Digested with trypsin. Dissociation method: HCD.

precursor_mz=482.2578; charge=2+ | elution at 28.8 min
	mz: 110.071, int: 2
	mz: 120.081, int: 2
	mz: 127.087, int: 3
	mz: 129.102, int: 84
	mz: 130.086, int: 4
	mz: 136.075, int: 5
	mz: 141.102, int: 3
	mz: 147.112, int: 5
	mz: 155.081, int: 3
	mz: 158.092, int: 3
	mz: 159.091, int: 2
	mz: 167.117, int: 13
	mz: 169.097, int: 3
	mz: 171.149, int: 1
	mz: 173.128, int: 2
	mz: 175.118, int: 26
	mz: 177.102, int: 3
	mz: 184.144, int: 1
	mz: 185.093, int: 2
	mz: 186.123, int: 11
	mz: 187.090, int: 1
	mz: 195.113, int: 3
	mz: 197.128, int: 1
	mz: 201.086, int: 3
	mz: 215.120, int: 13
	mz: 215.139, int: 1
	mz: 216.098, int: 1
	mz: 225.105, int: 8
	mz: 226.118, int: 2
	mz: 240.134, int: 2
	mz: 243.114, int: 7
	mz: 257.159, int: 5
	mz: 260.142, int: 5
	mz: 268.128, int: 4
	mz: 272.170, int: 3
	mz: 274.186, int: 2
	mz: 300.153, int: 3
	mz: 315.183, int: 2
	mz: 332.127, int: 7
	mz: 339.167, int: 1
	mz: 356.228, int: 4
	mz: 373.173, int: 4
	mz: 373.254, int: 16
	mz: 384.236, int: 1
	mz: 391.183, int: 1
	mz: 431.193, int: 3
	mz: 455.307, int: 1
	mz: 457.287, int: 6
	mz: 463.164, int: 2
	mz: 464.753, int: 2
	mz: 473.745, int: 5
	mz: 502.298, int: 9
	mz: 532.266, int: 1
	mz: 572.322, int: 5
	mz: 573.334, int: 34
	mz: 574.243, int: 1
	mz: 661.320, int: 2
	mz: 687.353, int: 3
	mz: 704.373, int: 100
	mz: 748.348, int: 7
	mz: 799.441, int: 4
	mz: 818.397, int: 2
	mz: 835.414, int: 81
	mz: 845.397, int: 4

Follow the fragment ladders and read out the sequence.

The precursor's neutral mass is 962.501 Da, given m/z 482.2578 and charge 2+.

y series, reading in from the C-terminus, initial value water plus a proton (19.018):
y1 175.118: +156.100 = R
y2 274.186: +99.068 = V
y3 373.254: +99.068 = V
y4 502.298: +129.044 = E
y5 573.334: +71.036 = A
y6 704.373: +131.039 = M
y7 835.414: +131.041 = M
Spacing between the final y ion and MH+: 128.09 = K

b series, reading in from the N-terminus, initial value a proton (1.007):
b2 260.142: +259.135 = a gap that may be K + M (this step gives no order)
b3 391.183: +131.041 = M

The matched peptide is KMMAEVVR, calculated mass 962.504 Da.

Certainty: 0.99
What each peak is: y6 (704.373), y7 (835.414), y5 (573.334), y1 (175.118), y3 (373.254), y4 (502.298), b2-NH3 (243.114), MAE internal (332.127), p-NH3++ (473.745), y2-NH3 (257.159), b2 (260.142), b3-H2O (373.173), y3-NH3 (356.228), MAEV internal (431.193), y1-NH3 (158.092), AEV internal (300.153), y6-NH3 (687.353), AE internal (201.086), MMAE internal (463.164), y2 (274.186), b3 (391.183)